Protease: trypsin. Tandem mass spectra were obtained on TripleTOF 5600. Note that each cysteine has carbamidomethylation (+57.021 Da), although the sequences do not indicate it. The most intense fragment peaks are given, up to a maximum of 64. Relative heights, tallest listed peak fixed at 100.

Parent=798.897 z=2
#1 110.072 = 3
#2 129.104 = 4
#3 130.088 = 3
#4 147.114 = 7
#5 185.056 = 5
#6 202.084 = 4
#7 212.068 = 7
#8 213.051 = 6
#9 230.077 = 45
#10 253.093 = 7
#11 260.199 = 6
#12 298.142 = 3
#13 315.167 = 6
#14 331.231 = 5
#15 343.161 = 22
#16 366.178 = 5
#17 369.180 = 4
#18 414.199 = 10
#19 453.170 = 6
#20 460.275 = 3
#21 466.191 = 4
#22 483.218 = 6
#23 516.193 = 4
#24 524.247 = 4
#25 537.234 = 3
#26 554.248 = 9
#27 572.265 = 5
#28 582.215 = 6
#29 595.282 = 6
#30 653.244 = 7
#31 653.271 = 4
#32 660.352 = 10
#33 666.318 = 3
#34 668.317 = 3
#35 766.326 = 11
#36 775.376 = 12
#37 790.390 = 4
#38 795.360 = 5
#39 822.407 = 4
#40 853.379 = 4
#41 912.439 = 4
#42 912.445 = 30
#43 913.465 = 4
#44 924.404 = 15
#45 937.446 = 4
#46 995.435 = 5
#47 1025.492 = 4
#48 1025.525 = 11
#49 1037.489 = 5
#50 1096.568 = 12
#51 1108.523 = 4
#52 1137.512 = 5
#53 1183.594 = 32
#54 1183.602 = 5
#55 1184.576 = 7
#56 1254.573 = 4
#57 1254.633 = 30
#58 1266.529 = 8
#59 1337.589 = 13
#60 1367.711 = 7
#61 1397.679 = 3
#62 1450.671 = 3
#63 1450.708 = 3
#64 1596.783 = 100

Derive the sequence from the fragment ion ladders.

Neutral precursor mass: 1595.779 Da, from m/z 798.897 at charge 2+.

The y series goes from the C-terminus, and its starting value is water plus a proton (19.018):
y1 147.114: +128.096 = K
y2 260.199: +113.085 = L/I
y3 331.231: +71.032 = A
y4 460.275: +129.044 = E
y6 660.352: +200.077 = a gap that could be A + E
y7 775.376: +115.024 = D
y8 912.445: +137.069 = H
y9 1025.525: +113.080 = L/I
y10 1096.568: +71.043 = A
y11 1183.594: +87.026 = S
y12 1254.633: +71.039 = A
y13 1367.711: +113.078 = L/I
Remaining mass between the last y ion and MH+: 229.08 = a gap that could be D + N

b ladder from the N-terminus, baseline proton = 1.007:
b2 230.077: +229.070 = a gap that could be D + N
b3 343.161: +113.084 = L/I
b4 414.199: +71.038 = A
b6 572.265: +158.066 = a gap that could be A + S, or G + T
b8 822.407: +250.142 = a gap that could be H + L/I
b9 937.446: +115.039 = D
b11 1137.512: +200.066 = a gap that could be A + E
b13 1337.589: +200.077 = a gap that could be A + E
b14 1450.671: +113.082 = L/I
Mass difference, last b ion to MH+ minus H2O: 128.11 = K

These steps get as far as (229.070 Da)LASALHD(200.066 Da)EALK, leaving the gaps open. L is written for L/I.

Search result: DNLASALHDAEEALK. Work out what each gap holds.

229.070 = DN (calculated 229.070)
200.066 = AE (calculated 200.080)
Its calculated mass is 1595.779 Da, and the precursor gives 1595.779.

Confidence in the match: 99%
Fragment ions: y1+ = 147.11, y2+ = 260.20, y3+ = 331.23, y4+ = 460.28, y6+ = 660.35, y7+ = 775.38, y8+ = 912.45, y9+ = 1025.53, y10+ = 1096.57, y11+ = 1183.59, y12+ = 1254.63, y13+ = 1367.71, b2+ = 230.08, b3+ = 343.16, b4+ = 414.20, b6+ = 572.27, b8+ = 822.41, b9+ = 937.45, b11+ = 1137.51, b13+ = 1337.59, b14+ = 1450.67, y1-NH3+ = 130.09, b2-H2O+ = 212.07, b2-NH3+ = 213.05, b5-H2O+ = 483.22, b6-H2O+ = 554.25, b7-NH3+ = 668.32, a2+ = 202.08, a3+ = 315.17, precursor-NH3++ = 790.39, precursor+ = 1596.78, internal HD = 253.09, internal LHD = 366.18, internal HDAE = 453.17, imm. H = 110.07